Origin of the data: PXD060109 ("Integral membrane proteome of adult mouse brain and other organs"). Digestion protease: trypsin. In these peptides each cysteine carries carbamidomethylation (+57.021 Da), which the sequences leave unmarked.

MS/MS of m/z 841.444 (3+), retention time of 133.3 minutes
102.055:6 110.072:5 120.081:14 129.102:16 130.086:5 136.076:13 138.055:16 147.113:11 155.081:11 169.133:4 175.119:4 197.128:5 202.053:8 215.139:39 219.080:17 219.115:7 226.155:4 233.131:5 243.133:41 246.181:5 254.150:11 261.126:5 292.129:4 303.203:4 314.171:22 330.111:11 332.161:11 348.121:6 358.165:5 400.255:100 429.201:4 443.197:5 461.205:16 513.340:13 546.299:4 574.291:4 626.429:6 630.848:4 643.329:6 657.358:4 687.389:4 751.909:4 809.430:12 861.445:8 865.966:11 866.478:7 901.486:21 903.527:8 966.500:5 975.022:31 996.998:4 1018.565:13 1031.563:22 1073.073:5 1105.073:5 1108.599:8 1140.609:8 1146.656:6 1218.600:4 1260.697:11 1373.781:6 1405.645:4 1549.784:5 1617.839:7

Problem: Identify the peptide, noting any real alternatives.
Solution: LEAM[+15.9949]LFAIDEINKDNYLLPGVK, near certain

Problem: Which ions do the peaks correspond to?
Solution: y4 (400.26), b2 (243.13), a2 (215.14), y17²⁺ (975.02), y18²⁺ (1031.56), b3 (314.17), y16²⁺ (901.49), AM[+15.9949] internal (219.08), y1-H2O (129.10), b4 (461.21), F immonium (120.08), Y immonium (136.08), y5 (513.34), y9 (1018.57), y14²⁺ (809.43), PGV internal (254.15), AM[+15.9949]L internal (332.16), EAM[+15.9949]-H2O internal (330.11), PG internal (155.08), y11 (1260.70), y15²⁺ (865.97), y1 (147.11), y20-CH4SO²⁺ (1108.60), y20²⁺ (1140.61), y8 (903.53), y14 (1617.84), FA internal (219.12), EAM[+15.9949] internal (348.12), y10 (1146.66), y6 (626.43), E immonium (102.06), y12 (1373.78), M[+15.9949]L internal (261.13), y17-NH3²⁺ (966.50), b4-H2O (443.20), y1-NH3 (130.09), y19²⁺ (1105.07), M[+15.9949]L-CO internal (233.13), y2 (246.18), y3 (303.20), b17-NH3²⁺ (997.00), y12²⁺ (687.39), b6-CH4SO (657.36), b5 (574.29), AIDE internal (429.20), y11²⁺ (630.85), a5 (546.30), y13²⁺ (751.91)

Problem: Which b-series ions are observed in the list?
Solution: b2, b3, b4 and b5.

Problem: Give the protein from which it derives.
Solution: Metabotropic glutamate receptor 3 (Grm3, Q9QYS2), residues 69 to 90.

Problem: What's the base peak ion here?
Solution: The ion at m/z 400.255 is y4, corresponding to the last 4 residues (PGVK), charge 1+.

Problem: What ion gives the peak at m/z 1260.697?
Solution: m/z 1260.697 is assigned as y11, that is, the last 11 residues (NKDNYLLPGVK), charge 1+.